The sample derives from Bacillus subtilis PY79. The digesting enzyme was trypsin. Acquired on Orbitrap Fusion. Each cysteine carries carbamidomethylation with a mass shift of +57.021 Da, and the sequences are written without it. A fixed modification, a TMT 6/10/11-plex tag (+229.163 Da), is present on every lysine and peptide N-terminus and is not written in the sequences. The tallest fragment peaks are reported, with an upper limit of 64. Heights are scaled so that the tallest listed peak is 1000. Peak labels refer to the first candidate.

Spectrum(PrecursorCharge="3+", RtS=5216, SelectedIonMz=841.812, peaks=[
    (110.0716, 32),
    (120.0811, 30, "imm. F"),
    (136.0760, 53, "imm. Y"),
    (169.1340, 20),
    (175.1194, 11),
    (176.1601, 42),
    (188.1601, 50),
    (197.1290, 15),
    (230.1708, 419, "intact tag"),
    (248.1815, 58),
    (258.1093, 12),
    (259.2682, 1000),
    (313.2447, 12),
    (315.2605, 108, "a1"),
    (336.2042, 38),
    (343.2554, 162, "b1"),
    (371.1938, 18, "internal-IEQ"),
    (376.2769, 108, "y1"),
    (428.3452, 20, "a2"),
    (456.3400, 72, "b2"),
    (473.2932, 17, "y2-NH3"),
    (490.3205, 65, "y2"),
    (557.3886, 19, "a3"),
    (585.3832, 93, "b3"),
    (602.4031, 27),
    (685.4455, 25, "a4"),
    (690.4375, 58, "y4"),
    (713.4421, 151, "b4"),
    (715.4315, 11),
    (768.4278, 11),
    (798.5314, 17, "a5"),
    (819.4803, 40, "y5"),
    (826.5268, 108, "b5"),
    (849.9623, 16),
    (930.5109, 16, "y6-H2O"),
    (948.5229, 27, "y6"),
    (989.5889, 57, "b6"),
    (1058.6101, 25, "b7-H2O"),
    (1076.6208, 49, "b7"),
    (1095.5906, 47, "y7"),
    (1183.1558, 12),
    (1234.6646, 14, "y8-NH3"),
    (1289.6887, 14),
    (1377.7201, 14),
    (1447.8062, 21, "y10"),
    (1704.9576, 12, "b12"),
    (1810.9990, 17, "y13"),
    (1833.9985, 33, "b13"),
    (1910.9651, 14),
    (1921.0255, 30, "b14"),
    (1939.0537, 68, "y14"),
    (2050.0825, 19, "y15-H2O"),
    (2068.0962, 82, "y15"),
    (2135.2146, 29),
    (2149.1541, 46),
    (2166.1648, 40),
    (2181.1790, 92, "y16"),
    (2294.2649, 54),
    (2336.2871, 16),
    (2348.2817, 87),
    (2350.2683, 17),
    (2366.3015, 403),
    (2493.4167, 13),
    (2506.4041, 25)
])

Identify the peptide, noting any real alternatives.
LIEQLYSPVRFEESINK (prob. 99%)